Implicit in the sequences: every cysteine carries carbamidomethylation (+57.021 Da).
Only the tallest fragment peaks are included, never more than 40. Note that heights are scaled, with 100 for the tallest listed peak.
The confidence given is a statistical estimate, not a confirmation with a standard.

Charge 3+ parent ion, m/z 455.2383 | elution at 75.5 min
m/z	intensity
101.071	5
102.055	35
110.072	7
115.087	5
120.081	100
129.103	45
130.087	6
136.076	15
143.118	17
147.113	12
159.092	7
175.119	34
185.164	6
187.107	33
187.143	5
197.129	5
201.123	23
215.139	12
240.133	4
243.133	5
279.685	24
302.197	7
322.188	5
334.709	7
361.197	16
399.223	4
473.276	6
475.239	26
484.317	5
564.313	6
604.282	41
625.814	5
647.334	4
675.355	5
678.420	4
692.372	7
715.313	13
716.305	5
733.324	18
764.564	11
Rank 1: LKELFEENWR
Probability: 99%
Modified residues: none; Chemical formula: C63H94N16O18; Precursor error: -0.1 ppm; Matched intensity: 54%; Backbone bonds with an ion: 7 of 9; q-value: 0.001; Protein match: Protein TASOR (Tasor, Q69ZR9); Taxon: Mus musculus; Observed mass: 1362.693 Da; Order taken from the database: K2-L4
Labelled peaks: 175.12 y1 | 361.20 y2 | 475.24 y3 | 604.28 y4 | 733.32 y5 | 625.81 y9++ | 484.32 b4 | 715.31 y5-H2O | 716.31 y5-NH3 | 215.14 internal-EL-CO | 243.13 internal-EL | 102.06 immonium E | 120.08 immonium F | 159.09 immonium W

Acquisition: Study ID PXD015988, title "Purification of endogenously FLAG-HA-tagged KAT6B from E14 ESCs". The sample comes from Mus musculus. Sample conditions: strain: E14 embryonic stem cells; material: nuclear extract; genotype: endogenous N-terminal FLAG-HA-tagged Kat6b; treatment: FLAG affinity purification, bait KAT6B; extract: anti-FLAG pull-down eluate, in-gel trypsin digest. Digest: trypsin. Mass spectrometer: Orbitrap Fusion Lumos. Fragmentation method: HCD.